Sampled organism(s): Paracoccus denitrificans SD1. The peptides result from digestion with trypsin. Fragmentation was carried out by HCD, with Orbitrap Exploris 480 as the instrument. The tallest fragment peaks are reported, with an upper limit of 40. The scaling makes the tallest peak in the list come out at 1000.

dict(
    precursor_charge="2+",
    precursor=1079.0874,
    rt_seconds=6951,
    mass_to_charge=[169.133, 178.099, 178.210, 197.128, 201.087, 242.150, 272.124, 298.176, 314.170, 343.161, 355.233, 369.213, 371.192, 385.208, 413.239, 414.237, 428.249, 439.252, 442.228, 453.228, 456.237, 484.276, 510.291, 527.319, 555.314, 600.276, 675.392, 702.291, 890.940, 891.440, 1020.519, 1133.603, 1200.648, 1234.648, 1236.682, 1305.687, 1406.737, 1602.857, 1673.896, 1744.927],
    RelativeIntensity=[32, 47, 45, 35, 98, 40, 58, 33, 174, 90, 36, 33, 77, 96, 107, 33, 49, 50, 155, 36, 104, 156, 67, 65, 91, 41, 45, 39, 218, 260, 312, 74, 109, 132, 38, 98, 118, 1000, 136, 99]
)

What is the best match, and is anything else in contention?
{"AEIVAAPVTATLPELVEMFR": "99%"}

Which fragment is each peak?
y14 = 1602.857 | y8 = 1020.519 | b3 = 314.170 | b5 = 484.276 | y15 = 1673.896 | y10 = 1234.648 | y12 = 1406.737 | b4 = 413.239 | y16 = 1744.927 | b2 = 201.087 | y11 = 1305.687 | b6 = 555.314 | y9 = 1133.603 | a6 = 527.319 | int PELV = 439.252 | int VAA = 242.150 | y3 = 453.228 | int IVAA = 355.233 | int PV = 197.128 | int PVT = 298.176 | int APVT = 369.213 | int PV-CO = 169.133

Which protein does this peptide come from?
CBS domain containing protein (Pden_3694, A1B8B7), residues 87 to 106.

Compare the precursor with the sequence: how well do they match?
Against the calculated m/z of 1079.0848, the error is +2.4 ppm.

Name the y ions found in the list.
y3, y8, y9, y10, y11, y12, y14, y15 and y16.

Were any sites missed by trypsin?
No missed cleavages.